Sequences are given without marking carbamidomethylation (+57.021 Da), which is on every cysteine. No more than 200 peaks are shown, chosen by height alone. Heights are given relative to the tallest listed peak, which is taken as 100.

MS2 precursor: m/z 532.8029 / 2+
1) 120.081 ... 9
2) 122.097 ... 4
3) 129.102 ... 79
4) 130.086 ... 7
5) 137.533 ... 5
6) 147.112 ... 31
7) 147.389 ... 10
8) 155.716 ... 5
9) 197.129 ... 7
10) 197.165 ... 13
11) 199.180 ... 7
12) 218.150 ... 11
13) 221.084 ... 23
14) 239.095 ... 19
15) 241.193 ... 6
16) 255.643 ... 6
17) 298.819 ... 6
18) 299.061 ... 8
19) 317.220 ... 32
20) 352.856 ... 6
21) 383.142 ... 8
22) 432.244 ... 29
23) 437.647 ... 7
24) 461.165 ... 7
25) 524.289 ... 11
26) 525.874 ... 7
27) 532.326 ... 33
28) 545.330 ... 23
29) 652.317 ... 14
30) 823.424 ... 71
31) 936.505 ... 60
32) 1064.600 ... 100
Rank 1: KLYDIN(+0.98)VAK
ID confidence: 99%
PTMs: deamidation on N6 | Calculated monoisotopic mass: 1063.5914 Da | Mass error: -0.1 ppm | Matched intensity: 68% | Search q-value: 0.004 | Observed mass: 1063.591 Da | Order not fixed by the main ion series: Y3-D4
Annotation:
  1064.600 precursor
  129.102 y1-H2O
  823.424 y7
  936.505 y8
  317.220 y3
  147.112 y1
  432.244 y4
  545.330 y5
  218.150 y2
  524.289 precursor-NH3++
  130.086 y1-NH3

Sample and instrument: The study's record names Spodoptera frugiperda and Trichoplusia ni. Sample conditions: strain: High Five; material: cells; extract: tryptic peptides, high pH reversed-phase prefractionated; method: MaxQuant Andromeda peak list, HCD FTMS. Digestion enzyme: trypsin. Multiply charged fragments may be listed at their singly charged m/z, since the data were charge-deconvoluted.